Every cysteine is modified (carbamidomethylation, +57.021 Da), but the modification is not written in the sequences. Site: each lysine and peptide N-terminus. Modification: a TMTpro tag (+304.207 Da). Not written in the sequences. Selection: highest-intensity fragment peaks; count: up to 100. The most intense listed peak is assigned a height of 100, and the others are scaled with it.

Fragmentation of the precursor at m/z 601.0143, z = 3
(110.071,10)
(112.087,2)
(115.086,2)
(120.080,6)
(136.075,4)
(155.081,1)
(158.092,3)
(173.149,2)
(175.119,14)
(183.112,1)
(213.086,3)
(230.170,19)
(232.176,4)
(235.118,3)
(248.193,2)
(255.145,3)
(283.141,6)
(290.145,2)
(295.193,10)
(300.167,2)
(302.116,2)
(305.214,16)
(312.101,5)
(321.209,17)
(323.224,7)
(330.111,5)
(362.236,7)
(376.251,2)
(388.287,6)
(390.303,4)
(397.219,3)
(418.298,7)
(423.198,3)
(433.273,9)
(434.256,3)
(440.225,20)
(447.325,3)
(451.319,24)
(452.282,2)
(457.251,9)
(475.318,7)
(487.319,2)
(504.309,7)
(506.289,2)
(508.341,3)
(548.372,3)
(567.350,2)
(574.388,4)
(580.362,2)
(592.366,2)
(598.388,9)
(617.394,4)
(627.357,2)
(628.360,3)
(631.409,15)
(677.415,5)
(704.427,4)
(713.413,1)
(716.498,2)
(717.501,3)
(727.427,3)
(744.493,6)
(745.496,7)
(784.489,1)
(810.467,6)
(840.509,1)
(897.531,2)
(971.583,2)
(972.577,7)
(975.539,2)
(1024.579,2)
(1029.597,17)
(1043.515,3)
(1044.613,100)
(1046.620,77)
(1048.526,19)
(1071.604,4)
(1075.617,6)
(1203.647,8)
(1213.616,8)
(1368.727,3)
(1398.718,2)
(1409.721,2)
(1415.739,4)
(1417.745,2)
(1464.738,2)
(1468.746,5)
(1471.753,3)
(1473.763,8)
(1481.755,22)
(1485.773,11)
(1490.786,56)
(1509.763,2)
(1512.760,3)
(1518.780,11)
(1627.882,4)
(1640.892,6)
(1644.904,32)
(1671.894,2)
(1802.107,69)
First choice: QAISMRPDFK (confidence 90%)
Modifications: only the fixed ones
Molecular formula: C68[13C]14H135N17[15N]4O21S
Error: -0.1 ppm
Matched intensity: 11%
Taxon: Mus musculus
Observed mass: 1800.021 Da
Residues the ladder does not order: M5-R6
Annotation:
112.087: immonium R-NH3
120.080: immonium F
305.214: cleaved tag
397.219: y(4)-NH3++
433.273: b(1)+
451.319: y(1)+
504.309: b(2)+
598.388: y(2)+
617.394: b(3)+
704.427: b(4)+
713.413: y(3)+
810.467: y(4)+
1203.647: b(8)+
Apparently also in the isolation window: GIVGLPGQR [z=2] - y(1)+ 175.119, y(4)+ 457.251, b(2)+ 475.318, b(3)+ 574.388, y(6)+ 627.357, b(4)+ 631.409, b(5)+ 744.493

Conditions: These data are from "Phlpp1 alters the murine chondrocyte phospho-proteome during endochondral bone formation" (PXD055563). The sample derives from Mus musculus. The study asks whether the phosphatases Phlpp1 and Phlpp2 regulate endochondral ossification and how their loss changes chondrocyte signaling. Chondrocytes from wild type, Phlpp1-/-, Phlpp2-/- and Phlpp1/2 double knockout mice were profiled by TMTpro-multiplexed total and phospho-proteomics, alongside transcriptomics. Sample conditions: material: chondrocytes; extract: total protein (unenriched); fraction: 01. Peptides were generated by digestion with trypsin. Spectra were acquired on Orbitrap Fusion Lumos.